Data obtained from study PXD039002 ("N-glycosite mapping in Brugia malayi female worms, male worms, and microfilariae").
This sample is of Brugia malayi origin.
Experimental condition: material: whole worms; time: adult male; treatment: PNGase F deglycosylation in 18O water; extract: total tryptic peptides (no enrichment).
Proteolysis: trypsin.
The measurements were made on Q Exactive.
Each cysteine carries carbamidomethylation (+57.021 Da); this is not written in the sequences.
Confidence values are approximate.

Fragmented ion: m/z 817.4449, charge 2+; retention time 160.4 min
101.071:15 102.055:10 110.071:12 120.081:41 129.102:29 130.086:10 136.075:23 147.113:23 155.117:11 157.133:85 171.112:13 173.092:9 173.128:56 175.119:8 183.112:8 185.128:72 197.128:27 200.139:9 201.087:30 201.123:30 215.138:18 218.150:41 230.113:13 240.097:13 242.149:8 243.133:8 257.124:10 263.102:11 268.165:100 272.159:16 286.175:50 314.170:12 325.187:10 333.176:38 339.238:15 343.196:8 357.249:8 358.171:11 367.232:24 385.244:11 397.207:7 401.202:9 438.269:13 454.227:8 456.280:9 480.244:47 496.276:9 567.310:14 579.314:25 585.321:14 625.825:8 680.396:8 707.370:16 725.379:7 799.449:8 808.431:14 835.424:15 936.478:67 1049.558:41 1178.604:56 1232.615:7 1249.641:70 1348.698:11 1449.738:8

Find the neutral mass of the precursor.
1632.875 Da, which is the difference m/z − 1.00728 multiplied by 2.

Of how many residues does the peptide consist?
Residues: 15.

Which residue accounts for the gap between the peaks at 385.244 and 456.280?
Gap: 71.036 | Match: alanine (A) | Residue mass: 71.037

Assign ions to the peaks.
y1 +K 147.113
y2 +A 218.150
y3 +D 333.176
y4 +F 480.244
y5 +V 579.314
y6 +Q 707.370
y7 +Q 835.424
y8 +T 936.478
y9 +L 1049.558
y10 +E 1178.604
y11 +A 1249.641
y12 +V 1348.698
y13²⁺ +T 725.379
b2 +AL 185.128
b3 +T 286.175
b4 +V 385.244
b5 +A 456.280
b6 +E 585.321
b8 +LT 799.449
y1-H2O 129.102
y1-NH3 130.086
y2-H2O 200.139
y2-NH3 201.123
y11-NH3 1232.615
b3-H2O 268.165
b4-H2O 367.232
b5-H2O 438.269
b6-H2O 567.310
b7-H2O 680.396
a2 157.133
a4 357.249
p-H2O²⁺ 808.431
int. VA 171.112
int. AE-CO 173.092
int. LT-H2O 197.128
int. AE 201.087
int. LT 215.138
int. TQ 230.113
int. EL 243.133
int. QQ 257.124
int. FD 263.102
int. TVA 272.159
int. AEL 314.170
int. LTQ-H2O 325.187
int. LTQ 343.196
int. TQQ 358.171
int. TVAE 401.202
imm Q 101.071
imm E 102.055
imm F 120.081

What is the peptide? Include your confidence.
- ALTVAELTQQVFDAK: 0.99